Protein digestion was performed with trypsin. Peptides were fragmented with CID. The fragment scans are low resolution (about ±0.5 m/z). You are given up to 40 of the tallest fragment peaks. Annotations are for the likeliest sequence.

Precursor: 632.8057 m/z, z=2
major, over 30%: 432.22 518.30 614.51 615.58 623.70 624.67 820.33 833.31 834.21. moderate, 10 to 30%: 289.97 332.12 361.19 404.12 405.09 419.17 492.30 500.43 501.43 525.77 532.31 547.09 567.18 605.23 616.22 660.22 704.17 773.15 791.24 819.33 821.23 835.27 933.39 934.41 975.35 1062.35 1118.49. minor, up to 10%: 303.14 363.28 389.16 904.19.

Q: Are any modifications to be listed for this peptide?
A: Modified: yes (carbamidomethylation on C5).

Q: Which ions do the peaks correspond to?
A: 303.14 y3 | 404.12 y4 | 532.31 y5 | 660.22 y6 | 820.33 y7 | 933.39 y8 | 1062.35 y9 | 567.18 y10(2+) | 332.12 b3 | 605.23 b5 | 1118.49 b10 | 623.70 prec-18(2+) | 821.23 y7+i | 934.41 y8+i

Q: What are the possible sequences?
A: MAELC[+57.0215]QQTGVK (very strong, 99%)